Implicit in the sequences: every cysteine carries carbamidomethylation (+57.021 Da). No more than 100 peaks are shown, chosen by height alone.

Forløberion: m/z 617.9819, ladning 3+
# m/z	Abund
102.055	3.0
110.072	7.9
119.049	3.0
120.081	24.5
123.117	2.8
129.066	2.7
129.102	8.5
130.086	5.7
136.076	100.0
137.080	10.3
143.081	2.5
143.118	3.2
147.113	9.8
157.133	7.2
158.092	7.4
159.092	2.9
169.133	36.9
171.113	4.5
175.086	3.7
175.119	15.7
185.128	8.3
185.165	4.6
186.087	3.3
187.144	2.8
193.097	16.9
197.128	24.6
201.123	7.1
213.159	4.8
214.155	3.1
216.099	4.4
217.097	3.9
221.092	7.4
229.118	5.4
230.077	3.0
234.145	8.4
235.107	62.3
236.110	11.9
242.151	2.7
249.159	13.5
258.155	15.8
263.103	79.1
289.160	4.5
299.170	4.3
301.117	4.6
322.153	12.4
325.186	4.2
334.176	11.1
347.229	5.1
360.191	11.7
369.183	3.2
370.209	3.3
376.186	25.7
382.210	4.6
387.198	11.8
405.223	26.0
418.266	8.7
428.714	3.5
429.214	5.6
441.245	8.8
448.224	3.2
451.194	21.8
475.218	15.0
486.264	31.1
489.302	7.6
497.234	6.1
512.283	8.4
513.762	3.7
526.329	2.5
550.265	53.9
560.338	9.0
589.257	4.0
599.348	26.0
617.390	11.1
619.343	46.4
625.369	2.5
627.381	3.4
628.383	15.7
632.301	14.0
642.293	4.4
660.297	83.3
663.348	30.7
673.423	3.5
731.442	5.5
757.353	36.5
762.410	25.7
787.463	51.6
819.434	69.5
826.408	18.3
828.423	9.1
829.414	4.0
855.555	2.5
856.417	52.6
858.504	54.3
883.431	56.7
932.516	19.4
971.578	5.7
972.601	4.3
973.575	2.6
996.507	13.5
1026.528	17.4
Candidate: PVYDGGAPVIGYLVEM(+15.99)R (near certain, 99%)
Modified residues: oxidation on M16
Elemental formula: C84H130N20O25S
Error: +0.1 ppm
Matched intensity: 59%
Backbone bonds with an ion: 14 of 16
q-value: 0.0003
Source protein: Titin isoform X1 (ttn.2, A0AC58GHF7)
Protein's organism: Danio rerio
Observed mass: 1850.924 Da
Residues the ladder does not order: P1-V2
Fragment annotation: 175.12 y1, 322.15 y2, 451.19 y3, 550.27 y4, 663.35 y5, 826.41 y6, 883.43 y7, 996.51 y8, 197.13 b2, 360.19 b3, 475.22 b4, 589.26 b6, 660.30 b7, 757.35 b8, 856.42 b9, 1026.53 b11, 158.09 y1-NH3, 258.16 y2-CH4SO, 387.20 y3-CH4SO, 217.10 y3-H2O²⁺, 486.26 y4-CH4SO, 599.35 y5-CH4SO, 762.41 y6-CH4SO, 819.43 y7-CH4SO, 932.52 y8-CH4SO, 642.29 b7-H2O, 169.13 a2, 632.30 a7, 828.42 a9, 129.07 int GA, 143.12 int IG-CO, 171.11 int IG, 185.17 int VI-CO, 186.09 int GGA, 193.10 int GY-CO, 201.12 int VE-CO, 213.16 int VI, 221.09 int GY, 229.12 int VE, 230.08 int DGG, 325.19 int GAPV, 334.18 int IGY, 102.06 imm(E), 136.08 imm(Y), 137.08 imm(Y) iso1

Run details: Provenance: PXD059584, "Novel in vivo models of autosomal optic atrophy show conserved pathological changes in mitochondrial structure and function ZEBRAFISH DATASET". Source species: Danio rerio. Proteolysis was carried out with trypsin. Spectra were acquired on Q Exactive. Note that fragments of known charge are reported as if singly charged.